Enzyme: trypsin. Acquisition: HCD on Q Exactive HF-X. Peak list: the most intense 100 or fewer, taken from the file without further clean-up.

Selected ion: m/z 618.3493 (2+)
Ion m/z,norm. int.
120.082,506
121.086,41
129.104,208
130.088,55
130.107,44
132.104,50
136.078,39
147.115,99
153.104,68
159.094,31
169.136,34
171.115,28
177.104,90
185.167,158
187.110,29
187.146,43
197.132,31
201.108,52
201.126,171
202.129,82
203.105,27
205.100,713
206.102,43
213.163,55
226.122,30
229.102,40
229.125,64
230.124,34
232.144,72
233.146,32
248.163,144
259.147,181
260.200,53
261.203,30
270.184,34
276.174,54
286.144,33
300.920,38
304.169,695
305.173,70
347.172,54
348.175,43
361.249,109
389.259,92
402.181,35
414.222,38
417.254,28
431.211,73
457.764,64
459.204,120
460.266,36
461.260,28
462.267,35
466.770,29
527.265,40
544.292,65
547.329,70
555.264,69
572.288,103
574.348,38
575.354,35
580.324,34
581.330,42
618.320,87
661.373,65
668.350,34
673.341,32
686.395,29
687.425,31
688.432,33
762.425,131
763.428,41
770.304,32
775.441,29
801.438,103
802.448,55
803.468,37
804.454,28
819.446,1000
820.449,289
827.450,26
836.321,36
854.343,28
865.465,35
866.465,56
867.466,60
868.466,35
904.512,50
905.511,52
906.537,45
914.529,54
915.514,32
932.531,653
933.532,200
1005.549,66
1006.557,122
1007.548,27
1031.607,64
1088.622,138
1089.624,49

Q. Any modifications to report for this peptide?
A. The answer is no.

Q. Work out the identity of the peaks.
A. 147.12 is y1, 248.16 is y2, 361.25 is y3, 547.33 is y4, 661.37 is y5, 762.43 is y6, 819.45 is y7, 932.53 is y8, 466.77 is y8^2, 1031.61 is y9, 1088.62 is y10, 205.10 is b2, 304.17 is b3, 417.25 is b4, 129.10 is y1-H2O, 130.09 is y1-NH3, 801.44 is y7-H2O, 914.53 is y8-H2O, 457.76 is y8-H2O^2, 177.10 is a2, 276.17 is a3, 389.26 is a4, 171.12 is internal IG, 185.17 is internal VI-CO, 213.16 is internal VI, 270.18 is internal GVI, 402.18 is internal TNW, 414.22 is internal NWI, 459.20 is internal GTNW, 120.08 is Imm-F, 159.09 is Imm-W, 121.09 is Imm-F isotope, 130.11 is y1-H2O isotope, 206.10 is b2 isotope, 305.17 is b3 isotope, 763.43 is y6 isotope, 802.45 is y7-H2O isotope, 820.45 is y7 isotope, 933.53 is y8 isotope, 1089.62 is y10 isotope

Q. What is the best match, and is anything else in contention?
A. FGVIGTNWITK [confident, 99%]

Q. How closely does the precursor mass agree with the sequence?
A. Calculation gives m/z 618.3428, hence an error of +10.5 ppm.

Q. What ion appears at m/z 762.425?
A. m/z 762.425 represents y6, namely the last 6 residues (TNWITK), charge 1+.

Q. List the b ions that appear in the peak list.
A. b2, b3 and b4.